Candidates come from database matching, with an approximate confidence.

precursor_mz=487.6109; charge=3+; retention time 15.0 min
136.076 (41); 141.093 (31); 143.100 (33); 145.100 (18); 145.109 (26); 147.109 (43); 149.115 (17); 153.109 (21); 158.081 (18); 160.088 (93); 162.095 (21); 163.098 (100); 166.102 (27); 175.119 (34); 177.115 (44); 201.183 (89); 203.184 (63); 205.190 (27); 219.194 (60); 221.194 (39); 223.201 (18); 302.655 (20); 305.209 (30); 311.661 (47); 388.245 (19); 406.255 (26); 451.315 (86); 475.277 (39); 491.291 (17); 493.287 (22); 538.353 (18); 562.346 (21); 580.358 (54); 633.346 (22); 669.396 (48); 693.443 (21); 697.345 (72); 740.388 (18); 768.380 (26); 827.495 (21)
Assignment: [iTRAQ8plex]-TSM[Oxidation]GAIEK[iTRAQ8plex]
Match probability: 0.99
Mods: an iTRAQ 8-plex tag on the N-terminus, oxidation on M3 and an iTRAQ 8-plex tag on K8; Molecular formula: C48[13C]14H109N15[15N]2O20S; Monoisotopic mass: 1459.8166 Da; Precursor error: -3.9 ppm; Share of listed intensity explained: 29%; Bonds covered: 6 of 7; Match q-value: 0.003; From protein: Ribosome-recycling factor (frr, B0JKT7); Observed mass: 1459.811 Da; Residues the ladder does not order: M3-G4
Explained peaks:
* 451.315 = y1
* 697.345 = b4
* 580.358 = y2
* 475.277 = b2-H2O
* 305.209 = whole tag
* 406.255 = b1
* 768.380 = b5
* 633.346 = b4-CH4SO
* 493.287 = b2
* 693.443 = y3
* 562.346 = y2-H2O
* 740.388 = a5

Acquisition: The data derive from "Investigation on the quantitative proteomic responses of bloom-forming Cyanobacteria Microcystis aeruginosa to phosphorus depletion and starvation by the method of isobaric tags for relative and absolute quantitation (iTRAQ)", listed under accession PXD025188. Sample: Microcystis aeruginosa. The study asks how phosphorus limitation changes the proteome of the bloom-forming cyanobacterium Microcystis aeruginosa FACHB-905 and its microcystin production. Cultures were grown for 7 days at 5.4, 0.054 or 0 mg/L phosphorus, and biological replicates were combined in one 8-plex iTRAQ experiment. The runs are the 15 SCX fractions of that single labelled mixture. The sample: strain: FACHB-905; material: cells; medium: BG-11 with varied phosphorus; time: 7 days; mixed conditions: phosphorus 5.4 mg/L (2 replicates), 0.054 mg/L (3 replicates), 0 mg/L (3 replicates); fraction: SCX fraction 8. The sample was digested using trypsin. Fragment spectra were generated by HCD and measured on Q Exactive HF.